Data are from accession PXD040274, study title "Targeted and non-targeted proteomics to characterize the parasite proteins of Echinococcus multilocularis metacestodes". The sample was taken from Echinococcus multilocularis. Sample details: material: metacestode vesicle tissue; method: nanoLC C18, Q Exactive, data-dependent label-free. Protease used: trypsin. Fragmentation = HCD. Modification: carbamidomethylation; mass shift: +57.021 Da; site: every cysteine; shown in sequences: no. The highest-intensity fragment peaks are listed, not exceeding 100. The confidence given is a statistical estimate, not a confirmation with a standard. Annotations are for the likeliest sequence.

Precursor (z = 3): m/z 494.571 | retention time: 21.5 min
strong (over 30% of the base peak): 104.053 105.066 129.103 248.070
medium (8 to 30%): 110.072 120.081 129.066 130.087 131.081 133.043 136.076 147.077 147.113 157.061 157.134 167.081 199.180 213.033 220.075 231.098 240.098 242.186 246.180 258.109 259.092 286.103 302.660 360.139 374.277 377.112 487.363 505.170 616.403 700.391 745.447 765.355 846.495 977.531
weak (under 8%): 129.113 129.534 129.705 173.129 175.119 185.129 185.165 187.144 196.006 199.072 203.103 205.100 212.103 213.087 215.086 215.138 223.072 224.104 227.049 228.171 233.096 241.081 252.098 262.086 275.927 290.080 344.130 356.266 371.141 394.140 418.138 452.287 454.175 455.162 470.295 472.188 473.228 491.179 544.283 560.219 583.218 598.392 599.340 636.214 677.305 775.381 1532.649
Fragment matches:
147.113  y(1) +K
246.180  y(2) +V
374.277  y(3) +K
487.363  y(4) +L
616.403  y(5) +E
745.447  y(6) +E
846.495  y(7) +T
977.531  y(8) +M
248.070  b(2) +SC
377.112  b(3) +E
505.170  b(4) +Q
636.214  b(5) +M
129.103  y(1)-H2O
130.087  y(1)-NH3
228.171  y(2)-H2O
356.266  y(3)-H2O
598.392  y(5)-H2O
220.075  a(2)
360.139  TEE internal
418.138  CEQ internal
470.295  ELKV internal
473.228  TEEL internal
491.179  MTEE internal
104.053  imm(M)
133.043  imm(C(cam))
Sequence: SCEQMTEELKVK
Match confidence: 0.99
Competing matches: none
Chemical formula: C60H104N16O23S2
Calculated mass: 1480.6902 Da
Share of listed intensity explained: 45%
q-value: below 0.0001
Taxon: Echinococcus multilocularis
Measured neutral mass: 1480.691 Da
Order not fixed by the main ion series: S1-C2